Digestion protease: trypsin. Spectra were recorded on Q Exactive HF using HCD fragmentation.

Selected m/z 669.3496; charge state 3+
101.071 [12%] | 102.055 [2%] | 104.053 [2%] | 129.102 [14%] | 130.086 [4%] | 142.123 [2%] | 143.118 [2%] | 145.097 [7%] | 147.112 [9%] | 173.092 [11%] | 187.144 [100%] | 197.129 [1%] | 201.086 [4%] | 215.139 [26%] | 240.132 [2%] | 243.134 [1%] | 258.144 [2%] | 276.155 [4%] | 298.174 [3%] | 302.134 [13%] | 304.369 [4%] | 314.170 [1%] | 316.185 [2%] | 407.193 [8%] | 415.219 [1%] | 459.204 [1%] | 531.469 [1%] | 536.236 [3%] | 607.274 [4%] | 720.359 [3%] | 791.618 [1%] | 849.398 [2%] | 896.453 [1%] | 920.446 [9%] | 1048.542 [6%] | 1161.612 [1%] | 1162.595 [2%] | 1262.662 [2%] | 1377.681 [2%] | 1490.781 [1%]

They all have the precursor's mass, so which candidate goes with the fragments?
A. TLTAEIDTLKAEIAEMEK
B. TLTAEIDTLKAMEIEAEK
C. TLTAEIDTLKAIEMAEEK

TLTAEIDTLKAEIAEMEK, listed as A. Compare the matched b and y ions: 16 for A, 12 for B and 13 for C.

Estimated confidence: 99%
Annotation: 102.055 (imm. E) | 104.053 (imm. M) | 129.102 (y1-H2O) | 130.086 (y1-NH3) | 145.097 (int. TA-CO) | 147.112 (y1) | 173.092 (int. TA) | 187.144 (a2) | 197.129 (b2-H2O) | 201.086 (int. AE) | 215.139 (b2) | 243.134 (int. EI) | 258.144 (y2-H2O) | 276.155 (y2) | 298.174 (b3-H2O) | 302.134 (int. TAE) | 314.170 (int. AEI) | 316.185 (b3) | 407.193 (y3) | 415.219 (int. LTAE) | 459.204 (int. EIDT) | 536.236 (y4) | 607.274 (y5) | 720.359 (y6) | 849.398 (y7) | 896.453 (y16²⁺) | 920.446 (y8) | 1048.542 (y9) | 1161.612 (y10) | 1262.662 (y11) | 1377.681 (y12) | 1490.781 (y13)